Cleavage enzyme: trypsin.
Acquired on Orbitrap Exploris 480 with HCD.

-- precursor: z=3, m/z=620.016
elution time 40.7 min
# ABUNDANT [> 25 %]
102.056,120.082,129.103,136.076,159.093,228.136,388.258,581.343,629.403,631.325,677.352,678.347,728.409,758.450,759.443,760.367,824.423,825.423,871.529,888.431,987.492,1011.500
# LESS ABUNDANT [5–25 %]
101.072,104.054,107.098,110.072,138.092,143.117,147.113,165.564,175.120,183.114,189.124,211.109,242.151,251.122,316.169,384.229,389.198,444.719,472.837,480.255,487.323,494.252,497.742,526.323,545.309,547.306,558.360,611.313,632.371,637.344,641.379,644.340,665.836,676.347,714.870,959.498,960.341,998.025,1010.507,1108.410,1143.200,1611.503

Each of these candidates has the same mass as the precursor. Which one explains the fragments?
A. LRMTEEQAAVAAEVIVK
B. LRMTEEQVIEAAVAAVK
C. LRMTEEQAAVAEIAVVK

B, LRMTEEQVIEAAVAAVK. Ion types: b and y; matched: 6 for A, 14 for B and 6 for C.

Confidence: probable, 90%
Ions assigned: 147.113: y1 | 388.258: y4 | 487.323: y5 | 558.360: y6 | 629.403: y7 | 758.450: y8 | 871.529: y9 | 631.325: b5 | 316.169: b5^2+ | 760.367: b6 | 888.431: b7 | 444.719: b7^2+ | 987.492: b8 | 494.252: b8^2+ | 129.103: y1-18 | 677.352: b12-18^2+ | 959.498: a8 | 242.151: int AAV | 389.198: int RMT | 101.072: imm Q | 102.056: imm E | 104.054: imm M